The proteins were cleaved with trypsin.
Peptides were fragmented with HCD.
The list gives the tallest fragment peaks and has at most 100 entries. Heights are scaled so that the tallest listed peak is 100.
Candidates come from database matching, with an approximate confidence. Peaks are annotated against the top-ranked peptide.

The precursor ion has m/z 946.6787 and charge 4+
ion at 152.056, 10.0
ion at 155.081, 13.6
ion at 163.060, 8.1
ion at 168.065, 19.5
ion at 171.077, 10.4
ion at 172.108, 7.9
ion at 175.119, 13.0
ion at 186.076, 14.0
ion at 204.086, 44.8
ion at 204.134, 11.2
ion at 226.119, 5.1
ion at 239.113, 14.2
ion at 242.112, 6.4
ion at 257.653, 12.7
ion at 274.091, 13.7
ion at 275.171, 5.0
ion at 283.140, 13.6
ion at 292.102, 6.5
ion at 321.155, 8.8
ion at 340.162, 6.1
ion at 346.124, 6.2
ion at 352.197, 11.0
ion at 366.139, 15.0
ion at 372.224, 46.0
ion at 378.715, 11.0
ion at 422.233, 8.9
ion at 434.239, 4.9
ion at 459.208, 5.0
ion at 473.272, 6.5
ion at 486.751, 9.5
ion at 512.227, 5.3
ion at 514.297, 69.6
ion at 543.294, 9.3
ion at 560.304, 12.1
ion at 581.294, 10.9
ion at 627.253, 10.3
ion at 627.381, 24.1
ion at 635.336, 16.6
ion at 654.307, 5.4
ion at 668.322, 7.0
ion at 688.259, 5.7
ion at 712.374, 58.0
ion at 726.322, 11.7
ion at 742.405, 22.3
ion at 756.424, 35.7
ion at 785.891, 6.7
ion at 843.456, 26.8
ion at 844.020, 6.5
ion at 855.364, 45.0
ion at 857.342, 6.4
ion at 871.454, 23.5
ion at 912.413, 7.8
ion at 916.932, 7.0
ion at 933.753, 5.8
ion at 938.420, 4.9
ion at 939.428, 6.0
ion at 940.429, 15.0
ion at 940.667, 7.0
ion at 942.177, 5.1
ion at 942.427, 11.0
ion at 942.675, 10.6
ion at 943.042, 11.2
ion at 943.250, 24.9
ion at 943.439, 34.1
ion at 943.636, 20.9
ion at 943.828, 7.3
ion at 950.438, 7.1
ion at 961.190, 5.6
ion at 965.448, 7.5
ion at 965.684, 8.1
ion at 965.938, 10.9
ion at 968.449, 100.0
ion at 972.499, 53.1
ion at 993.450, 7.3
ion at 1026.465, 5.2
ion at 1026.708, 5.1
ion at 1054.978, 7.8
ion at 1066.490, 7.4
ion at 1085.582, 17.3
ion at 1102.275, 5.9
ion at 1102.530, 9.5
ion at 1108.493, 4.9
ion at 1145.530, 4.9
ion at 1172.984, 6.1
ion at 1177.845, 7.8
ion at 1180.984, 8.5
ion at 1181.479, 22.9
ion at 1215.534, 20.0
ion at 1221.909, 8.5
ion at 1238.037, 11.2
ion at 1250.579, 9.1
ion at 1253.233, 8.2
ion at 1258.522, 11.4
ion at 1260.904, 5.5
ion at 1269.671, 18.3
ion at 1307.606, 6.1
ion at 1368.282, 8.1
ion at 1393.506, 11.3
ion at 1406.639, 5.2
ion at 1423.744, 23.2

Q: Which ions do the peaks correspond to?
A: 204.134 y(2), 275.171 y(3), 372.224 y(4), 473.272 y(5), 560.304 y(6), 756.424 y(8), 378.715 y(8)++, 843.456 y(9), 422.233 y(9)++, 972.499 y(10), 486.751 y(10)++, 1085.582 y(11), 543.294 y(11)++, 1269.671 y(13), 635.336 y(13)++, 1423.744 y(15), 712.374 y(15)++, 785.891 y(16)++, 239.113 b(2), 352.197 b(3), 512.227 b(4), 627.253 b(5), 726.322 b(6), 855.364 b(7), 968.449 b(8), 1250.579 b(11), 1307.606 b(12), 654.307 b(12)++, 1180.984 b(21)++, 950.438 b(8)-H2O, 942.177 parent-H2O++++, 942.427 parent-NH3++++, 155.081 int. PG, 226.119 int. PAG, 242.112 int. GPS, 283.140 int. PGQ, 340.162 int. PGQG, 581.294 int. PGPSLE, 942.675 parent-NH3++++ isotope, 1181.479 b(21)++ isotope

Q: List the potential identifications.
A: THLC[Carbamidomethyl]DVEIPGQGPMC[Carbamidomethyl]ESNSTM[Oxidation]PGPSLESPVSTPAGK 85% or THLC[Carbamidomethyl]DVEIPGQGPM[Oxidation]C[Carbamidomethyl]ESNSTMPGPSLESPVSTPAGK 15%
The peaks do not settle the modification site.

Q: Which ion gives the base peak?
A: Peak m/z 968.449 -> b(8): the first 8 residues (THLCDVEI), charge 1+.

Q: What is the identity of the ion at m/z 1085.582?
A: The ion observed at m/z 1085.582 is y(11). It represents the last 11 residues (LESPVSTPAGK), charge 1+.